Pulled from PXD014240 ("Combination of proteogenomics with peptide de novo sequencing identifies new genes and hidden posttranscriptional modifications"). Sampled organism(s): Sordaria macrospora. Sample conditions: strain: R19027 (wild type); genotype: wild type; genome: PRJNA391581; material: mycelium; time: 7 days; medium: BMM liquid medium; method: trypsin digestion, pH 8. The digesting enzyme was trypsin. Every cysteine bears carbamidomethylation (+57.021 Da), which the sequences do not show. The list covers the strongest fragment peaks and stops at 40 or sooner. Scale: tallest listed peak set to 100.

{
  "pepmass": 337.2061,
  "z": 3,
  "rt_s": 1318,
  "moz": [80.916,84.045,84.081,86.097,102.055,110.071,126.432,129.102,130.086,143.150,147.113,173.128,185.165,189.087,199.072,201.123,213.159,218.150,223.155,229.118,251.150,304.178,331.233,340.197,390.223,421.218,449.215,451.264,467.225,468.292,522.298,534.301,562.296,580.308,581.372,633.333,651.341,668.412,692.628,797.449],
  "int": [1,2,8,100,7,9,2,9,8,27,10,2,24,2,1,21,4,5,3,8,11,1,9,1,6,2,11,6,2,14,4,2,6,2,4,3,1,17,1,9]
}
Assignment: IVESIHLAK, very strong, 99%
PTMs: none | Chemical formula: C46H80N12O13 | Calculated monoisotopic mass: 1008.5968 Da | Precursor error: -0.3 ppm | Matched intensity: 81% | Bonds covered: 7 of 8 | Species: Sordaria macrospora | Observed mass: 1008.596 Da
Explained peaks: 147.11 -> y1 | 218.15 -> y2 | 331.23 -> y3 | 468.29 -> y4 | 581.37 -> y5 | 668.41 -> y6 | 797.45 -> y7 | 213.16 -> b2 | 340.20 -> b6^2 | 129.10 -> y1-H2O | 130.09 -> y1-NH3 | 201.12 -> y2-NH3 | 451.26 -> y4-NH3 | 390.22 -> y7-H2O^2 | 185.17 -> a2 | 223.16 -> int IH-CO | 229.12 -> int VE | 251.15 -> int IH | 467.23 -> int ESIH | 84.05 -> imm(E-H2O) | 84.08 -> imm(K-NH3) | 86.10 -> imm(L/I) | 102.06 -> imm(E) | 110.07 -> imm(H)